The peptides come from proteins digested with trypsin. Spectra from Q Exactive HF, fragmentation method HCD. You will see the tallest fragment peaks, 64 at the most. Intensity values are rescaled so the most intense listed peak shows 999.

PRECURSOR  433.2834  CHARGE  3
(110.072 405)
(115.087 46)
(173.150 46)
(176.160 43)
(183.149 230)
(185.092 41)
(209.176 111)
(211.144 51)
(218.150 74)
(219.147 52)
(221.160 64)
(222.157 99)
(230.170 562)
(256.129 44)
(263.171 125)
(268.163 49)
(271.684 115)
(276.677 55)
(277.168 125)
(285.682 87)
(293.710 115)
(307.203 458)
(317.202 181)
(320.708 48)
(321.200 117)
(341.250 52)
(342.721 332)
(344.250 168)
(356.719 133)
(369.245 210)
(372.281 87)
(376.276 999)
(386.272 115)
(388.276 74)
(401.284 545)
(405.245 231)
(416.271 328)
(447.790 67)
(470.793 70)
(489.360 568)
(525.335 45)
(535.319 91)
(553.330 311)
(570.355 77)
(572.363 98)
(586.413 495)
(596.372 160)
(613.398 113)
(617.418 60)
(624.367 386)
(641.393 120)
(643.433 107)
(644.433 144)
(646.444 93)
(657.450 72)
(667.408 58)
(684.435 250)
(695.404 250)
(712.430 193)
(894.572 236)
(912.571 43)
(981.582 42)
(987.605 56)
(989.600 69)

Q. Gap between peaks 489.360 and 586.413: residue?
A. A difference of 97.053 is observed; it matches proline (P), residue mass 97.053.

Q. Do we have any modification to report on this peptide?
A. Yes: a TMT 6/10/11-plex tag on the N-terminus and a TMT 6/10/11-plex tag on K8.

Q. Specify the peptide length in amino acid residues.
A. A total of 8 residues.

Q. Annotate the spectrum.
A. 376.276: y1; 489.360: y2; 230.170: cleaved tag; 586.413: y3; 624.367: b4-17; 553.330: b3-17; 695.404: b5-17; 684.435: a5; 405.245: b6^2+; 183.149: PI-28 internal; 712.430: b5; 356.719: b5^2+; 277.168: b3-17^2+; 641.393: b4; 321.200: b4^2+; 293.710: y3^2+; 386.272: b1; 613.398: a4; 285.682: b3^2+; 570.355: b3; 657.450: y4; 276.677: b3-18^2+; 211.144: PI internal; 256.129: PSA internal; 912.571: y7; 185.092: PS internal

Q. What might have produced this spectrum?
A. [TMT6plex]-RPSAAPIK[TMT6plex]
Reliability: very high, 99%
Competing matches: none found

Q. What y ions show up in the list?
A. y1, y2, y3, y4 and y7.

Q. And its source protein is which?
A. Cytoskeleton-associated protein 5 (CKAP5, Q14008), residues 1426 to 1433.